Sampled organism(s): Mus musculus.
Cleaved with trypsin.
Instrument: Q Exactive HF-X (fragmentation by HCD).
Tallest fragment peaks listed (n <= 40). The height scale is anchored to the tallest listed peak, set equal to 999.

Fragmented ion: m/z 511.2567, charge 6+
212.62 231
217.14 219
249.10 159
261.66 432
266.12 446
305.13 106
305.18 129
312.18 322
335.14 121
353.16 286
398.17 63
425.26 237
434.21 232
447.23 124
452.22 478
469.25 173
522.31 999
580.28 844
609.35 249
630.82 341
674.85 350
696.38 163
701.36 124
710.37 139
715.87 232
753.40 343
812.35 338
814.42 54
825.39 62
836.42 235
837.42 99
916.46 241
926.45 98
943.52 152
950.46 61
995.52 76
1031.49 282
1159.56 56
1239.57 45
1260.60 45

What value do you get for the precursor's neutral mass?
3061.497 Da, found by subtracting 1.00728 from the m/z and multiplying the difference by 6.

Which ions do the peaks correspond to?
312.18 -> y2; 425.26 -> y3; 522.31 -> y4; 261.66 -> y4^2; 609.35 -> y5; 305.18 -> y5^2; 696.38 -> y6; 753.40 -> y7; 916.46 -> y8; 1031.49 -> y9; 715.87 -> y13^2; 837.42 -> y15^2; 266.12 -> b2; 353.16 -> b3; 452.22 -> b4; 580.28 -> b5; 630.82 -> b11^2; 249.10 -> b2-NH3; 434.21 -> b4-H2O

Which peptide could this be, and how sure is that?
HQSVQLPREGQEDQGLTKDYGSSPLHR - secure, 99%

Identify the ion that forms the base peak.
Ion: y4. m/z: 522.31. Corresponds to the last 4 residues (PLHR), charge 1+.

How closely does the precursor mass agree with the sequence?
From the calculated m/z, 511.2567, an error of 0.0 ppm follows.

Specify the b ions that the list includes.
b2, b3, b4, b5 and b11.